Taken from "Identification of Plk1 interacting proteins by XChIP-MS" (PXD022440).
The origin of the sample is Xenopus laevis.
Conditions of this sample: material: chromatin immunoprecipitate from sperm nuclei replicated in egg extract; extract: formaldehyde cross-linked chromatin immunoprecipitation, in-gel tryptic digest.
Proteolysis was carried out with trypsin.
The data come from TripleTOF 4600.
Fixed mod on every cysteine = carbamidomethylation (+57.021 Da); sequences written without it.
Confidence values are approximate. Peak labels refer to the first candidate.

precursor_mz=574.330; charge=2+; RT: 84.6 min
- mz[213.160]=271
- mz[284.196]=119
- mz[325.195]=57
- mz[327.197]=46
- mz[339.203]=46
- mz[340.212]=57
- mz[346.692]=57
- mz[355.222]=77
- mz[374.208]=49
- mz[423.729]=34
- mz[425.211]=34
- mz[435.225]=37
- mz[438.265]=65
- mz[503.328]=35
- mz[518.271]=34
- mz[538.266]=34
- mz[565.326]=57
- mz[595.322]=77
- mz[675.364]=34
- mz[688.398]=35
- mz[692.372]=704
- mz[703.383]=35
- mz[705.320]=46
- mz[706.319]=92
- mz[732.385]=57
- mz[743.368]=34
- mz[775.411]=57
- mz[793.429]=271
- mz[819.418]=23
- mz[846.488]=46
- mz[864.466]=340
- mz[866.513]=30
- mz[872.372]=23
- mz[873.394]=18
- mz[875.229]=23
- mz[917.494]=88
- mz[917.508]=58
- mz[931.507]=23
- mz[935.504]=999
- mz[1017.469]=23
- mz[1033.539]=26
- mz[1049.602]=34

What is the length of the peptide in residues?
The peptide is 11 residues long.

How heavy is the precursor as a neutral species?
The expression (m/z − 1.00728) × 2 evaluates to 1146.645 Da.

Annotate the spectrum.
- y5, 595.322
- y6 +P, 692.372
- y6 2+, 346.692
- y7 +T, 793.429
- y8 +A, 864.466
- y9 +A, 935.504
- b2 +VL, 213.160
- b3 +A, 284.196
- y7-H2O, 775.411
- y8-H2O 2+, 423.729
- y9-H2O, 917.494
- b5-H2O, 438.265
- precursor-H2O 2+, 565.326

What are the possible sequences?
* VLAATPSSVFR	99%

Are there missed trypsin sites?
Missed sites: 0.